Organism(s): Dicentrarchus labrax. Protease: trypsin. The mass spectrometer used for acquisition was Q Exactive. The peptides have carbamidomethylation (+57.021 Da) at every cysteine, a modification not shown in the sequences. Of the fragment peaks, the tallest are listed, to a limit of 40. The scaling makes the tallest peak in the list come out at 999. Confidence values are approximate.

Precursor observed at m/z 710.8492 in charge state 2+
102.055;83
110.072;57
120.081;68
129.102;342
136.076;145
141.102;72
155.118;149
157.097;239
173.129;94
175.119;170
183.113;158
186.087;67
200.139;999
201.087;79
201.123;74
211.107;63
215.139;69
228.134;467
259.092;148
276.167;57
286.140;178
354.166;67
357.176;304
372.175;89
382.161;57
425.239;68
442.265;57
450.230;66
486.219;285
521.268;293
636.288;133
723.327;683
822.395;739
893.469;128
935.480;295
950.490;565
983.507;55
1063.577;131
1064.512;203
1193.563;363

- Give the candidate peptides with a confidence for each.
  NIEEIVSDSASTR (confidence 99%)

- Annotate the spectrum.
  102.055 is immonium E, 175.119 is y1, 200.139 is a2, 211.107 is b2-NH3, 228.134 is b2, 259.092 is int EE, 276.167 is y2, 354.166 is int IEE-H2O, 357.176 is b3, 372.175 is int IEE, 486.219 is b4, 521.268 is y5, 723.327 is y7, 822.395 is y8, 935.480 is y9, 1064.512 is y10, 1193.563 is y11
Likely interfering peptide: GVEALGGSLSVTSSR, charge 2, m/z 710.38; its peaks: 157.097 is b2, 286.140 is b3, 450.230 is y4, 893.469 is y9, 950.490 is y10, 1063.577 is y11